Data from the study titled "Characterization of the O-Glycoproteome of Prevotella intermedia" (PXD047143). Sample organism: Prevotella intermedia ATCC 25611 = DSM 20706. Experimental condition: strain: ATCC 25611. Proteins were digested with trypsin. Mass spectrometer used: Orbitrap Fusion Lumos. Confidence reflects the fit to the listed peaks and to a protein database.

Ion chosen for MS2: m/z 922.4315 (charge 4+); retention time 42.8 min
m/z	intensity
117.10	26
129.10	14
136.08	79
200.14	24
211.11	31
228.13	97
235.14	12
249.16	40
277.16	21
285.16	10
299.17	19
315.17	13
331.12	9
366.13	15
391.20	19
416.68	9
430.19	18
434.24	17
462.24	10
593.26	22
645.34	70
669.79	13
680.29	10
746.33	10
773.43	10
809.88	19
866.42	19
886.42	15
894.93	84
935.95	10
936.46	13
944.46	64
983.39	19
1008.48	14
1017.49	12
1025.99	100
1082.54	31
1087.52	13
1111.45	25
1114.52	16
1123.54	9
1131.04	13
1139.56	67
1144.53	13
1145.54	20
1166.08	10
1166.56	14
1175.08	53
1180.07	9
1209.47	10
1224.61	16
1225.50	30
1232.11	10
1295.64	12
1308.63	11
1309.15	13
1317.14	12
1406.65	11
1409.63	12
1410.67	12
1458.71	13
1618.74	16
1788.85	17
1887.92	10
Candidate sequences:
1) VQSDYSSTDAGNLANLYVGLC[+57.0215]YAH[+57.0215]QEKPNWTK (prob. 70%)
Fragment assignments:
ion	m/z
y3	434.24
y5	645.34
y6	773.43
y9	1224.61
y10	1295.64
y11	1458.71
y12	1618.74
y12^2	809.88
y13^2	866.42
y14	1788.85
y14^2	894.93
y15	1887.92
y15^2	944.46
y16^2	1025.99
y17^2	1082.54
y18^2	1139.56
y19^2	1175.08
y22^2	1317.14
b2	228.13
b3	315.17
b4	430.19
b5	593.26
b6	680.29
b9	983.39
b11	1111.45
b12	1225.50
b14	1409.63
y1-18	129.10
y14-17^2	886.42
y15-17^2	935.95
y16-17^2	1017.49
y18-17^2	1131.04
y19-18^2	1166.08
y19-17^2	1166.56
y22-17^2	1308.63
b2-17	211.11
a2	200.14
int. LY-28	249.16
int. LY	277.16
int. GNL	285.16
int. NLA	299.17
int. QSD	331.12
int. SDY	366.13
int. NLY	391.20
int. ANLY	462.24
immonium Y	136.08
y15-17^2 iso1	936.46